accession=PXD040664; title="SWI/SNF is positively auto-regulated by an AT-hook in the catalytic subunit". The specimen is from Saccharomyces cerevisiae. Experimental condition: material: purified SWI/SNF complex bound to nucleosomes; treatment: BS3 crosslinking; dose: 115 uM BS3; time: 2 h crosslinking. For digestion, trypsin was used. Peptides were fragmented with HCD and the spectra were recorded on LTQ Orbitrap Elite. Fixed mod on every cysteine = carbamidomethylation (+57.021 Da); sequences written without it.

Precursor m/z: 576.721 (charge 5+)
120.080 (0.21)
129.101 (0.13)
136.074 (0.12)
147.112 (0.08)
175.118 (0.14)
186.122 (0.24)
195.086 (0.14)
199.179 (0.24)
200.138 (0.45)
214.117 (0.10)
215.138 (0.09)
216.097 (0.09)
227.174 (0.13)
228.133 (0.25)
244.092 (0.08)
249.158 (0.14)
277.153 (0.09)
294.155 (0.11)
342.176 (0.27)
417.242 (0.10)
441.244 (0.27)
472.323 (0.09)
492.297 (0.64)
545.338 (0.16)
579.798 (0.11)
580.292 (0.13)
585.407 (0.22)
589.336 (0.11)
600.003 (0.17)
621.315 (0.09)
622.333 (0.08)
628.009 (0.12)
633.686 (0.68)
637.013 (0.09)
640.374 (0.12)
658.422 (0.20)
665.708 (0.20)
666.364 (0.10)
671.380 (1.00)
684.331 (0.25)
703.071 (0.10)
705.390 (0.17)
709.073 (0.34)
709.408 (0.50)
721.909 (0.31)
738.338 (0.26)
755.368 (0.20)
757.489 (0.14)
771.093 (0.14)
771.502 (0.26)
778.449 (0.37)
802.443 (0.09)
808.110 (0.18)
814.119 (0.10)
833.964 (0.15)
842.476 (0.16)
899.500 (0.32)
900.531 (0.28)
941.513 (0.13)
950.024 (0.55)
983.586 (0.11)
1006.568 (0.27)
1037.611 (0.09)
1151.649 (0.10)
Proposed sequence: NINVQDALLTNQLYKNHELLKLER
Match confidence: very strong, 99%
Other candidates: none
Chemical formula: C127H211N37O39 | Calculated mass: 2878.5665 Da | Explained intensity: 71% | Bond coverage: 20 of 23 | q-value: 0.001 | Organism: Saccharomyces cerevisiae | Neutral mass: 2878.569 Da | Order not fixed by the main ion series: N1-I2, H17-E18, L22-E23
Interpreted peaks: immonium Y at 136.074; y1 at 175.118; int NV-CO at 186.122; int LL-CO at 199.179; a2 at 200.138; int NV at 214.117; int LT at 215.138; int TN at 216.097; int LL at 227.174; b2 at 228.133; int QD at 244.092; int LY-CO at 249.158; int LY at 277.153; b3 at 342.176; y3 at 417.242; b4 at 441.244; y4 at 545.338; y14 3+ at 600.003; y15 3+ at 633.686; y10 2+ at 640.374; y5 at 658.422; y16 3+ at 671.380; b6 at 684.331; y17 3+ at 709.073; y17 3+ isotope at 709.408; y11 2+ at 721.909; b7-NH3 at 738.338; b7 at 755.368; y19 3+ at 771.093; y6 at 771.502; y12 2+ at 778.449; y13-NH3 2+ at 833.964; y13 2+ at 842.476; y14 2+ at 899.500; y15-NH3 2+ at 941.513; y15 2+ at 950.024; y16 2+ at 1006.568; y8 at 1037.611; y9 at 1151.649